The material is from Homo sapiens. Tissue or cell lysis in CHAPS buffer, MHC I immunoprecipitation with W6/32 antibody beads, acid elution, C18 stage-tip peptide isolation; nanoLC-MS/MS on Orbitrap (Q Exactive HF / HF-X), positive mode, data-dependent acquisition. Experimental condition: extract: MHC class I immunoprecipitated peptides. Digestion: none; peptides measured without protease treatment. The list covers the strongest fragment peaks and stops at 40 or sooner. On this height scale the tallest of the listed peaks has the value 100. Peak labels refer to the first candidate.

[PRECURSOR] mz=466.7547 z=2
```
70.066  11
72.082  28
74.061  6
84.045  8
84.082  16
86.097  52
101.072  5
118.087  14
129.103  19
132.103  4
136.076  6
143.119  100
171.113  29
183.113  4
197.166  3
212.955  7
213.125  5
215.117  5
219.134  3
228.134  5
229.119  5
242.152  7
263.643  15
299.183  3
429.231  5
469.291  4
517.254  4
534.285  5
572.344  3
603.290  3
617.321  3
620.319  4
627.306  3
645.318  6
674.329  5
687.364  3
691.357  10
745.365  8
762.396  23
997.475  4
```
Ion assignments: immonium V (72.082) | immonium Q-17 (84.045) | immonium L/I (86.097) | immonium Q (101.072) | y1 (118.087) | a2 (143.119) | b2 (171.113) | y2-18 (228.134) | y2-17 (229.119) | b3 (242.152) | int. AAR (299.183) | b5 (469.291) | y5-17 (603.290) | y5 (620.319) | y6-17 (674.329) | b7 (687.364) | y6 (691.357) | y7-17 (745.365) | y7 (762.396)
Best hit: GLAARMSQV, probability 99%
Modified residues: none | Calculated mass: 931.4909 Da | Precursor mass error: +4.2 ppm | Matched intensity: 69% | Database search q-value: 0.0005 | Protein: Serine/arginine repetitive matrix protein 2 (SRRM2, Q9UQ35) | Protein positions: 2203-2211 | Species: Homo sapiens